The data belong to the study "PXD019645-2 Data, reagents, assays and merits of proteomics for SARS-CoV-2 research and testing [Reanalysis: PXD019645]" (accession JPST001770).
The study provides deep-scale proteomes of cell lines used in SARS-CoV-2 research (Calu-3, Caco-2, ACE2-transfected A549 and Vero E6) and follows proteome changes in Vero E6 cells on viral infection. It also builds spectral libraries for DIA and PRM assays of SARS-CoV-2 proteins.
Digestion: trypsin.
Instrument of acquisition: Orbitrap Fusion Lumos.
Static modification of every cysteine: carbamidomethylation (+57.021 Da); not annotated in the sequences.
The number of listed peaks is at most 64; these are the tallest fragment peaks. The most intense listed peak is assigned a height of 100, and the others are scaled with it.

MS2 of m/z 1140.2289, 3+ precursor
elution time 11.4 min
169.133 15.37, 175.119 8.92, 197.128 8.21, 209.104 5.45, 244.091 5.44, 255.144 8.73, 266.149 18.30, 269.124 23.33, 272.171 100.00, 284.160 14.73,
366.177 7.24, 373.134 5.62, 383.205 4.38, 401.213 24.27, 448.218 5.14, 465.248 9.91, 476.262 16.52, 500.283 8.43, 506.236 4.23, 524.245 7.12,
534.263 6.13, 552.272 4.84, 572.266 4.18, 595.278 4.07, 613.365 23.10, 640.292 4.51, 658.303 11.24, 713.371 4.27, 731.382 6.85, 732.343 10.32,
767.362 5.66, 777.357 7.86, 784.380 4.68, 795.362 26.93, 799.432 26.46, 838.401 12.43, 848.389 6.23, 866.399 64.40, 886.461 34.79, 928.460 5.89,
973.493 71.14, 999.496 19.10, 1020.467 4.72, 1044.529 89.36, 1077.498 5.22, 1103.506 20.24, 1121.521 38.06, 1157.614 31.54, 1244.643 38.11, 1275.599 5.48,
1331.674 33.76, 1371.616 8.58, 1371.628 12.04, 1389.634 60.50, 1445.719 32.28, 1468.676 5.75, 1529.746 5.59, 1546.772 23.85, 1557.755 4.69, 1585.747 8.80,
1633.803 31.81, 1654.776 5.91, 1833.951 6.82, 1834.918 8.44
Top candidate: SSSEPAVHAPGTPGNPVSLSTNSSLASSGELVEPR
Conf.: 99%
Could also be: -
Elemental formula: C143H232N42O55 | Mass error: +0.0 ppm | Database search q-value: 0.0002 | Neutral mass: 3417.665 Da | Residues the ladder does not order: S1-V7, P10-G11, P13-G14, P16-V17, S18-L19, G29-E30
Assignments:
169.133 15.37 = PV-CO internal, 175.119 8.92 = y1, 197.128 8.21 = PV internal, 209.104 5.45 = HA internal, 244.091 5.44 = b3-H2O, 255.144 8.73 = y2-NH3, 266.149 18.30 = PVS-H2O internal, 269.124 23.33 = PGN internal, 272.171 100.00 = y2, 284.160 14.73 = PVS internal,
366.177 7.24 = PGNP internal, 373.134 5.62 = b4-H2O, 383.205 4.38 = y3-H2O, 401.213 24.27 = y3, 448.218 5.14 = ?, 465.248 9.91 = PGNPV internal, 476.262 16.52 = PAVHA internal, 500.283 8.43 = y4, 506.236 4.23 = ?, 524.245 7.12 = PGTPGN internal,
534.263 6.13 = ?, 552.272 4.84 = PGNPVS internal, 572.266 4.18 = ?, 595.278 4.07 = ?, 613.365 23.10 = y5, 640.292 4.51 = b7-H2O, 658.303 11.24 = b7, 713.371 4.27 = ?, 731.382 6.85 = ?, 732.343 10.32 = ?,
767.362 5.66 = a8, 777.357 7.86 = b8-H2O, 784.380 4.68 = b17-H2O^2+, 795.362 26.93 = b8, 799.432 26.46 = y7, 838.401 12.43 = a9, 848.389 6.23 = b9-H2O, 866.399 64.40 = b9, 886.461 34.79 = y8, 928.460 5.89 = ?,
973.493 71.14 = y9, 999.496 19.10 = ?, 1020.467 4.72 = b11, 1044.529 89.36 = y10, 1077.498 5.22 = ?, 1103.506 20.24 = b12-H2O, 1121.521 38.06 = b12, 1157.614 31.54 = y11, 1244.643 38.11 = y12, 1275.599 5.48 = b14,
1331.674 33.76 = y13, 1371.616 8.58 = ?, 1371.628 12.04 = b15-H2O, 1389.634 60.50 = b15, 1445.719 32.28 = y14, 1468.676 5.75 = b16-H2O, 1529.746 5.59 = y15-NH3, 1546.772 23.85 = y15, 1557.755 4.69 = a17, 1585.747 8.80 = b17,
1633.803 31.81 = y16, 1654.776 5.91 = b18-H2O, 1833.951 6.82 = ?, 1834.918 8.44 = ?